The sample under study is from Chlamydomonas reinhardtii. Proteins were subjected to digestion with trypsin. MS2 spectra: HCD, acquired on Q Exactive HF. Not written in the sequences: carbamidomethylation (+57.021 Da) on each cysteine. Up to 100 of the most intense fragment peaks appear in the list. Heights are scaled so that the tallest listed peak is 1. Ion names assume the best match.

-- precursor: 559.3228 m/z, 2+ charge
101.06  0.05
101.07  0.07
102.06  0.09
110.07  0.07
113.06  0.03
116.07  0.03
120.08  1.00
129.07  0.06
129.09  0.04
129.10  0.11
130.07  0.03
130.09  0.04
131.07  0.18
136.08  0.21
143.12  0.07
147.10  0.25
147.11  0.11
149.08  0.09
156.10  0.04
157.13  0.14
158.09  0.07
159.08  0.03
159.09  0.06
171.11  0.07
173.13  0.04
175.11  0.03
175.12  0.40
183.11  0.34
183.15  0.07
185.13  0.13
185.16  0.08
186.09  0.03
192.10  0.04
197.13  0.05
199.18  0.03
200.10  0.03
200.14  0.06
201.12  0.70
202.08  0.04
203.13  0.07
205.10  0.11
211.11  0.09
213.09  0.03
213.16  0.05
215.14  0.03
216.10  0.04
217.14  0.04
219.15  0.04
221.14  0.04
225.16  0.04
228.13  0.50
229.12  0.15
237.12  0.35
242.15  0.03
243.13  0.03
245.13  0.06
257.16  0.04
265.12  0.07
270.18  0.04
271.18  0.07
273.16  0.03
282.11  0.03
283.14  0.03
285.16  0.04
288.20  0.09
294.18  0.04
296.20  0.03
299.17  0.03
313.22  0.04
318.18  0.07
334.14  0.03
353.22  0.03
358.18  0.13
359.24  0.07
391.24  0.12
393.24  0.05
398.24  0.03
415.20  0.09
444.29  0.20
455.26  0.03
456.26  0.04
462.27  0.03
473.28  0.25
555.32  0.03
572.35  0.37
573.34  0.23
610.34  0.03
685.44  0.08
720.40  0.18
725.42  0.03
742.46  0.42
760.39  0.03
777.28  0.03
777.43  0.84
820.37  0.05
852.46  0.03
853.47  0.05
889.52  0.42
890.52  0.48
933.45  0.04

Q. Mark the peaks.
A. 175.12 -> y1 +R; 288.20 -> y2 +L; 444.29 -> y4 +GV; 573.34 -> y5 +E; 720.40 -> y6 +F; 777.43 -> y7 +G; 890.52 -> y8 +L; 129.07 -> b2 +AG; 228.13 -> b3 +V; 398.24 -> b5 +LG; 158.09 -> y1-17; 271.18 -> y2-17; 555.32 -> y5-18; 760.39 -> y7-17; 101.07 -> a2; 200.14 -> a3; 270.18 -> int. GVL; 318.18 -> int. LGF; 334.14 -> int. GFE; 102.06 -> Imm-E; 120.08 -> Imm-F

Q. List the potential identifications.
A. AGVLGFEGVLR (confidence 0.99)
Probably mixed in: EVFGLVNALR (2+, m/z 559.32): 229.12 -> b2; 359.24 -> y3; 473.28 -> y4; 572.35 -> y5; 685.44 -> y6; 742.46 -> y7; 889.52 -> y8